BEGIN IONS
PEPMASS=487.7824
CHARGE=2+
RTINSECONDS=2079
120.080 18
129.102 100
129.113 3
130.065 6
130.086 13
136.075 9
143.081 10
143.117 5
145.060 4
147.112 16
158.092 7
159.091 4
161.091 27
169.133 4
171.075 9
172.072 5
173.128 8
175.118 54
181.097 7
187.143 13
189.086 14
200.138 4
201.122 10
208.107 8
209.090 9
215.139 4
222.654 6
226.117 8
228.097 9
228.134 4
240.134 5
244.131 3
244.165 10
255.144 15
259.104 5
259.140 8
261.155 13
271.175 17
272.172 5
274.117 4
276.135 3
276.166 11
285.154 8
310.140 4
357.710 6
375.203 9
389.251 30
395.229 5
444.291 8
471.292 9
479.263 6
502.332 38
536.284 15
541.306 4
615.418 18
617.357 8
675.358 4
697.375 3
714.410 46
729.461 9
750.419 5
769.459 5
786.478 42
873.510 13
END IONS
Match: TSGNLIITR
Reliability: 0.99
Mods: none
Bond coverage: 8 of 8
From protein: Structural maintenance of chromosomes protein 5 (Smc5, Q8CG46)
Species: Mus musculus
Precursor neutral mass: 973.550 Da
Labelled peaks:
- 175.12: y1 +R
- 276.17: y2 +T
- 389.25: y3 +I
- 502.33: y4 +I
- 615.42: y5 +L
- 729.46: y6 +N
- 786.48: y7 +G
- 873.51: y8 +S
- 189.09: b2 +TS
- 158.09: y1-NH3
- 259.14: y2-NH3
- 769.46: y7-NH3
- 171.08: b2-H2O
- 228.10: b3-H2O
- 161.09: a2
- 259.10: internal SGN
- 285.15: internal GNL
- 129.11: imm R

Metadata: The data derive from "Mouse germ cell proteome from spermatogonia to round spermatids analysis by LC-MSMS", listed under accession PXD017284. Sampled organism(s): Mus musculus. Sample details: material: male germ cells; fraction: fraction 4. Digestion: trypsin. Fragmentation: HCD; instrument: Q Exactive HF.